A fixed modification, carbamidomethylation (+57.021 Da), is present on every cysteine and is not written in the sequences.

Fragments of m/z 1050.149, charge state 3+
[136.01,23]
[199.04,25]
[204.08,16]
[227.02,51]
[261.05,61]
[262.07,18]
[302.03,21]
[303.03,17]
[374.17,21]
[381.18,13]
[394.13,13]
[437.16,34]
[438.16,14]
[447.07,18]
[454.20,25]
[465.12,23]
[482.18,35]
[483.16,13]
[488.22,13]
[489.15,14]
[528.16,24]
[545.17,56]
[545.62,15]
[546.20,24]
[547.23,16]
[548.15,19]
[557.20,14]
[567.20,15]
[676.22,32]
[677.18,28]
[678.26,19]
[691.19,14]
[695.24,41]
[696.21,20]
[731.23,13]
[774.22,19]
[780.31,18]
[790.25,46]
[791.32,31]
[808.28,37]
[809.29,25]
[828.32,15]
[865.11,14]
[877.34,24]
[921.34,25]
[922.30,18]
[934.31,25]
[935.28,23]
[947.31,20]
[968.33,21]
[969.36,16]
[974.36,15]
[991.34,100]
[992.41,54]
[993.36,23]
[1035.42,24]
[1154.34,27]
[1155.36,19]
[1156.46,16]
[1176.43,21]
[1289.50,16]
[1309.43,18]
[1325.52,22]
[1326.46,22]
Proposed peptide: VGVPEPGFYTEIFNSDAGNYGGSNMGNLGGK
Confidence in the match: 99%
Calculated mass: 3147.4244 Da; Matched intensity: 47%; Precursor neutral mass: 3147.425 Da; Order not fixed by the main ion series: V1-E5, P6-E11, F13-A17, G18-N19, G30-K31
Annotated peaks:
  136.01 immonium Y
  204.08 y2
  261.05 y3
  374.17 y4
  454.20 a5
  482.18 b5
  483.16 b5 isotope
  488.22 y5
  528.16 y6-NH3
  545.17 y6
  676.22 y7
  790.25 y8
  877.34 y9
  921.34 y19-H2O++
  934.31 y10
  974.36 y11-NH3
  991.34 y11
  992.41 y11 isotope
  1154.34 y12
  1155.36 y12 isotope
  1176.43 b11
  1289.50 b12
  1325.52 y14
  1326.46 y14 isotope

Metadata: The biological material was derived from Trichodesmium erythraeum IMS101. Conditions of this sample: strain: IMS101. The proteins had been digested by trypsin. Spectrometer: Orbitrap Fusion. Fragment masses are of low resolution, good to about 0.5 m/z.